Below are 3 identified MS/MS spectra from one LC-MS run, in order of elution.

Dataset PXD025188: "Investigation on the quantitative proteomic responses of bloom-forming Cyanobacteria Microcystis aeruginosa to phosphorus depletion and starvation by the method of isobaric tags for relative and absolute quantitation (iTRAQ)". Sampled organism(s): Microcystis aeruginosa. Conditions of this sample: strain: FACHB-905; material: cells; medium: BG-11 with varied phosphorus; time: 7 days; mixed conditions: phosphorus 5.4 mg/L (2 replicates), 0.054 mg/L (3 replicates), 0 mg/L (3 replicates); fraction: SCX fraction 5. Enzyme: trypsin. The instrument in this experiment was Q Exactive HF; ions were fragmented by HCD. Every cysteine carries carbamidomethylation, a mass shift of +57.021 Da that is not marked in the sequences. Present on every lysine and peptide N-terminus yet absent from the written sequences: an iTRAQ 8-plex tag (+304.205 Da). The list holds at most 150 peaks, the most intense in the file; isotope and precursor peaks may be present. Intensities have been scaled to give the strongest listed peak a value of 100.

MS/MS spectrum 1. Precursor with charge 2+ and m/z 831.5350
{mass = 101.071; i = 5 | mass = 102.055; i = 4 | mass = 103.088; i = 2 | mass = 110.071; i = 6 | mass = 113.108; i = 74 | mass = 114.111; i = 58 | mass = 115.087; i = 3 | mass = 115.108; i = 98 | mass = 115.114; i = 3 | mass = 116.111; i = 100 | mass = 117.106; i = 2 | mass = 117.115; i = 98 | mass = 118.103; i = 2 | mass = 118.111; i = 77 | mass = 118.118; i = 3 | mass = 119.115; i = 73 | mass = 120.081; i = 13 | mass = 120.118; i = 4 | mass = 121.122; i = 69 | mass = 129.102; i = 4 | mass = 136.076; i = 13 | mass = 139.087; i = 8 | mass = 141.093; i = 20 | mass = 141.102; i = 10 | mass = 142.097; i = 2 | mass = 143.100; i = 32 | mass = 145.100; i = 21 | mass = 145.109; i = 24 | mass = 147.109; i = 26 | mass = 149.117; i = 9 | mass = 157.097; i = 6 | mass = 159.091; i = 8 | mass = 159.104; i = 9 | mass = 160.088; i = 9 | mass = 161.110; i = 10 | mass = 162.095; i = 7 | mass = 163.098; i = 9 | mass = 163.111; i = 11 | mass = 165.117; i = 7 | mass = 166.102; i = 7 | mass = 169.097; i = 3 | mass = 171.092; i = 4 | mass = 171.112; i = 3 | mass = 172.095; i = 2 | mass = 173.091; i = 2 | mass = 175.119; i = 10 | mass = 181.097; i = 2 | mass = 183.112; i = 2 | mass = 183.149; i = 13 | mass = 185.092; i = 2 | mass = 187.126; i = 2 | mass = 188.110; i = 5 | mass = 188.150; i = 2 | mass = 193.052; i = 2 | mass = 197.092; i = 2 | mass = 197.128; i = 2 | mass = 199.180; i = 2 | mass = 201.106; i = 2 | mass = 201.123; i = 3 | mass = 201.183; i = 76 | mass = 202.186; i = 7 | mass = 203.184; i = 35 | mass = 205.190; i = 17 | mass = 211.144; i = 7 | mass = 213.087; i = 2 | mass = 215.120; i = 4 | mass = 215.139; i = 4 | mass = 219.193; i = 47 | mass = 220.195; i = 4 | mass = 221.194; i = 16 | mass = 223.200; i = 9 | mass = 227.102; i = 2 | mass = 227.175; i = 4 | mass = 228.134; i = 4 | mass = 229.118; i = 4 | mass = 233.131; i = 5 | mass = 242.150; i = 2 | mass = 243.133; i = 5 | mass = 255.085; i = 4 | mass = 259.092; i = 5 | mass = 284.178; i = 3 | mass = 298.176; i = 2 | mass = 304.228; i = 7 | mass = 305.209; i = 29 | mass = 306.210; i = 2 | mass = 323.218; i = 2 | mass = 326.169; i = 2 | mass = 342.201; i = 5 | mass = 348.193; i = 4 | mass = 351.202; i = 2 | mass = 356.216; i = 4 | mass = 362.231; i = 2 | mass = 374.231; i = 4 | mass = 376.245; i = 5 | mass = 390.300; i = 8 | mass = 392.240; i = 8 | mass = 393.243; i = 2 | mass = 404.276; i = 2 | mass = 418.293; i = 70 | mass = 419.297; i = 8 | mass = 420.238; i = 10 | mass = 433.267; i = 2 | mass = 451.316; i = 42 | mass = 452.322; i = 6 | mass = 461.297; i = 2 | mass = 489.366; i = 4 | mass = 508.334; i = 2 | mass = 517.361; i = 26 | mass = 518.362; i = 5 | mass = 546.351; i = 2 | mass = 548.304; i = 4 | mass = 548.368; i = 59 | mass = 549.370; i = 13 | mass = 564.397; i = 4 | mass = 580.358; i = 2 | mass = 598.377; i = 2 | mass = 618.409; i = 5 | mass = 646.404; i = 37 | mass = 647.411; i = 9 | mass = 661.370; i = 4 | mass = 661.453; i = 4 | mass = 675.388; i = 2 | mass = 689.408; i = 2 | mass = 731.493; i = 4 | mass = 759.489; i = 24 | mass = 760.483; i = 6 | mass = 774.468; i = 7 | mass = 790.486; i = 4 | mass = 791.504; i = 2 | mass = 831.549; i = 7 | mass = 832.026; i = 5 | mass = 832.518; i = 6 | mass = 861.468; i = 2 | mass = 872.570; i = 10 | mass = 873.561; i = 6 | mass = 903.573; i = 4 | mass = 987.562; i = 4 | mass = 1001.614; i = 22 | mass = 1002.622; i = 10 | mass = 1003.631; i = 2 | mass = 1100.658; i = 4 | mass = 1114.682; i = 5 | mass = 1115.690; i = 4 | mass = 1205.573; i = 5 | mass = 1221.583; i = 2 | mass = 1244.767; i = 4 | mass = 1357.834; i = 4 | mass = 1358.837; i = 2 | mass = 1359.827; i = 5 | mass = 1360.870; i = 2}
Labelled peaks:
451.316 y_1 +K
548.368 y_2 +P
661.453 y_3 +L
790.486 y_4 +E
903.573 y_5 +I
1244.767 y_8 +VEI
418.293 b_1 +L
517.361 b_2 +V
646.404 b_3 +E
759.489 b_4 +I
872.570 b_5 +I
1001.614 b_6 +E
1114.682 b_7 +L
390.300 a_1
489.366 a_2
618.409 a_3
731.493 a_4
342.201 internal VEI
356.216 internal EII
102.055 imm E
305.209 tag ion
113.108 tag reporter
114.111 tag reporter
115.108 tag reporter
115.114 tag reporter
116.111 tag reporter
117.106 tag reporter
117.115 tag reporter
118.103 tag reporter
118.111 tag reporter
118.118 tag reporter
119.115 tag reporter
120.118 tag reporter
121.122 tag reporter
306.210 tag ion iso1
419.297 b_1 iso1
452.322 y_1 iso1
518.362 b_2 iso1
549.370 y_2 iso1
647.411 b_3 iso1
1002.622 b_6 iso1
1003.631 b_6 iso2
1115.690 b_7 iso1
Peptide call: LVEIIELPK
P(correct): 0.99
Runners-up: nothing close
Mass error: -2.1 ppm

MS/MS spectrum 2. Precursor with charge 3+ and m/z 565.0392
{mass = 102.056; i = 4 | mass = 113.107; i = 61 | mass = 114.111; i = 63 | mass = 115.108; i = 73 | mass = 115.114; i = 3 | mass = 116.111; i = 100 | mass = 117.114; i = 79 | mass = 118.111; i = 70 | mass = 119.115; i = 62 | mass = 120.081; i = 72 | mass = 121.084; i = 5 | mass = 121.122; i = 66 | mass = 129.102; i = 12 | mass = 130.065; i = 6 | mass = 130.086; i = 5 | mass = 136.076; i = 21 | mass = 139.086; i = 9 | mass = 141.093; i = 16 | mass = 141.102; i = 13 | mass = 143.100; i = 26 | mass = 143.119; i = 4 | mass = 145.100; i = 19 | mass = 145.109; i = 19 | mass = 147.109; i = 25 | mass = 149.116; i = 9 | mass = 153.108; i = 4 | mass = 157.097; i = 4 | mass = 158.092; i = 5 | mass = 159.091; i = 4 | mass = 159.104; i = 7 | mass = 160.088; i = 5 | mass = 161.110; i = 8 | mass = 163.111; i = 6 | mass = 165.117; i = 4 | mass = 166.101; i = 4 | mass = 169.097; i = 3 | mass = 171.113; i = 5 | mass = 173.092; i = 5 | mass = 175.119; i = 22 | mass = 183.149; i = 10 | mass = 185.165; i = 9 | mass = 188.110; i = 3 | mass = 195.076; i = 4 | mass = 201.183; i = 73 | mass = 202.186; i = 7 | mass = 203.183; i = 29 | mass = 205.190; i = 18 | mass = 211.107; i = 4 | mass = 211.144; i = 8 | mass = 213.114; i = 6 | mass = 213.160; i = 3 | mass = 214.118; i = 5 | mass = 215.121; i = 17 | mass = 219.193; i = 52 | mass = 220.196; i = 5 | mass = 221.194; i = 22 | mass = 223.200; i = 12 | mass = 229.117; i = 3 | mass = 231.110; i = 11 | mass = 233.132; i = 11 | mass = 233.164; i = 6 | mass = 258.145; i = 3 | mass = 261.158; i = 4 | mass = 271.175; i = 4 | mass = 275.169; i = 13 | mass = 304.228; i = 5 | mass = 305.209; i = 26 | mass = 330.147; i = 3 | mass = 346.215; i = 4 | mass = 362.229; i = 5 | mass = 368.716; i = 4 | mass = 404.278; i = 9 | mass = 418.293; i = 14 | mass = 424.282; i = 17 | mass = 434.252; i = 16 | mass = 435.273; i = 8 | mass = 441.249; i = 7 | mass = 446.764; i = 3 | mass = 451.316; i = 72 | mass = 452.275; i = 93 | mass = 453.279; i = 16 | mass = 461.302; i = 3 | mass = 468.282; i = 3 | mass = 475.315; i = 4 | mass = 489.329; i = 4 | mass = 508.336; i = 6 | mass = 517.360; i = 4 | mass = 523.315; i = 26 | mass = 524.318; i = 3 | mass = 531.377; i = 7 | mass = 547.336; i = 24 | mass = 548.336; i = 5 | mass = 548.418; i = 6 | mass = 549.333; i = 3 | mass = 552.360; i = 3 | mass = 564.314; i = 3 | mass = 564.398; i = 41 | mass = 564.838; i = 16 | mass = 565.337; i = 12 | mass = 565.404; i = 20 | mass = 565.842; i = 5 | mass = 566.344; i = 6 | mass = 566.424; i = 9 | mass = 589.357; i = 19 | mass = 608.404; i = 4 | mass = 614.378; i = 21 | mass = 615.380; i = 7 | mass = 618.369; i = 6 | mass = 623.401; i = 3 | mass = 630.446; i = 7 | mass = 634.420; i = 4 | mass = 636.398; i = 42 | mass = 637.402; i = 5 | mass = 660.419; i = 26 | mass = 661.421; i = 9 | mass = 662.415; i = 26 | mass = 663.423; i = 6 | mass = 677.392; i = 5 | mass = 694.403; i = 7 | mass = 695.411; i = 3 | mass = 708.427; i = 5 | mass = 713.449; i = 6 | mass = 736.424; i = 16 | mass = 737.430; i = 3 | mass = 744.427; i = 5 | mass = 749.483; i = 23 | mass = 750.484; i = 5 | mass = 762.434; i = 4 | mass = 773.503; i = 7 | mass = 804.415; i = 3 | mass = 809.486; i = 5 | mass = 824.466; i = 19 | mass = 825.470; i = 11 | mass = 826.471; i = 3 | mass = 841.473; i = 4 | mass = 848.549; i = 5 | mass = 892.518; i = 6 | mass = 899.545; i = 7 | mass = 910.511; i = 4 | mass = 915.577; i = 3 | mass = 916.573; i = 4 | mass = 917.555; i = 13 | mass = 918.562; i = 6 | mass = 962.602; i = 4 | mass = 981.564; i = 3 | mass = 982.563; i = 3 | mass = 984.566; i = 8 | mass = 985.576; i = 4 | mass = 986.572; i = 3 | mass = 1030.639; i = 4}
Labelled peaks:
451.316 y_1 +K
434.252 b_1 +E
547.336 b_2 +L
660.419 b_3 +L
773.503 b_4 +L
917.555 b_6 +SG
1030.639 b_7 +L
899.545 b_6-H2O
102.056 imm E
305.209 tag ion
113.107 tag reporter
114.111 tag reporter
115.108 tag reporter
115.114 tag reporter
116.111 tag reporter
117.114 tag reporter
118.111 tag reporter
119.115 tag reporter
121.122 tag reporter
548.336 b_2 iso1
661.421 b_3 iso1
918.562 b_6 iso1
Peptide call: ELLLSGLVIK
P(correct): 0.90
Runners-up: nothing close
Mass error: -3.1 ppm

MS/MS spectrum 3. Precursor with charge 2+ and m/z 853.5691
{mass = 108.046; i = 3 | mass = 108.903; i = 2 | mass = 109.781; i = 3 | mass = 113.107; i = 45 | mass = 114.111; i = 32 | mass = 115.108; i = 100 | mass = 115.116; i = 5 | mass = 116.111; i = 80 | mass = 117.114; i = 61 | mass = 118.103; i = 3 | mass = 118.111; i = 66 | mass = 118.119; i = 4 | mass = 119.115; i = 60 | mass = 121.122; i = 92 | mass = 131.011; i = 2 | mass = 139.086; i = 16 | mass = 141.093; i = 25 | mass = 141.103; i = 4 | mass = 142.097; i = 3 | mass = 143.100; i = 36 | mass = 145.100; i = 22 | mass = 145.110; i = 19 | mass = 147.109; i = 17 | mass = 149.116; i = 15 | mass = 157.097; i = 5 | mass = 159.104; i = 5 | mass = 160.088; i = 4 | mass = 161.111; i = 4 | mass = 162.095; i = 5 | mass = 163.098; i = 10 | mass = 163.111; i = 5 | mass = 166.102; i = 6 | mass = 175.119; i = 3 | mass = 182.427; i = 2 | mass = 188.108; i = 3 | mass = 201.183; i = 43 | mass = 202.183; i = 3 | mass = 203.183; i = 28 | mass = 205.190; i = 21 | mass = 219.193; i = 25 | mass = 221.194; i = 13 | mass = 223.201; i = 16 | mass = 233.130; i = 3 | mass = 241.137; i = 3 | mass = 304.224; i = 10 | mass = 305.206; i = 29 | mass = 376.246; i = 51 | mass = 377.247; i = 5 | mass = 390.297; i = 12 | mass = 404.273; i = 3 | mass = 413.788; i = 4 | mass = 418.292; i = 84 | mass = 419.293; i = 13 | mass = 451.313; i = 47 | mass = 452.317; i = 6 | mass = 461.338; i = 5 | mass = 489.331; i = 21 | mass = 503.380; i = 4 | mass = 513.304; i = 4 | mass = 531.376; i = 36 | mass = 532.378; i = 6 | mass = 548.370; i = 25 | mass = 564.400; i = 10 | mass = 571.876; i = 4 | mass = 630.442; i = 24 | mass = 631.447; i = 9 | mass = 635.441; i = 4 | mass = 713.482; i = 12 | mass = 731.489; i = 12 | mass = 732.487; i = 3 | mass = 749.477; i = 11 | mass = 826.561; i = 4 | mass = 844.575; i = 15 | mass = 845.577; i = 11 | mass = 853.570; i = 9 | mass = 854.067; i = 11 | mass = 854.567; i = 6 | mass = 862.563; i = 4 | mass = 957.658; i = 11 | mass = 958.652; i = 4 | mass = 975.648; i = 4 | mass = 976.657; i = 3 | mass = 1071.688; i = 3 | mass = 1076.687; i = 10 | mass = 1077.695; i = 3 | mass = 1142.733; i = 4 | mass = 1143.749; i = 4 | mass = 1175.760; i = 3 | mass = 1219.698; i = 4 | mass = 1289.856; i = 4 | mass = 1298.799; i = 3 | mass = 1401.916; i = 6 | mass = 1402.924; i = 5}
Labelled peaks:
451.313 y_1 +K
564.400 y_2 +L
635.441 y_3 +A
749.477 y_4 +N
862.563 y_5 +I
975.648 y_6 +L
1076.687 y_7 +T
1175.760 y_8 +V
418.292 b_1 +I
531.376 b_2 +L
630.442 b_3 +V
731.489 b_4 +T
844.575 b_5 +L
957.658 b_6 +I
1071.688 b_7 +N
1142.733 b_8 +A
713.482 b_4-H2O
826.561 b_5-H2O
390.297 a_1
503.380 a_2
853.570 parent++
113.107 tag reporter
114.111 tag reporter
115.108 tag reporter
115.116 tag reporter
116.111 tag reporter
117.114 tag reporter
118.103 tag reporter
118.111 tag reporter
118.119 tag reporter
119.115 tag reporter
121.122 tag reporter
419.293 b_1 iso1
452.317 y_1 iso1
532.378 b_2 iso1
631.447 b_3 iso1
732.487 b_4 iso1
845.577 b_5 iso1
854.067 parent++ iso1
854.567 parent++ iso2
976.657 y_6 iso1
1077.695 y_7 iso1
Peptide call: ILVTLINALK
P(correct): 0.99
Runners-up: nothing close
Mass error: -5.3 ppm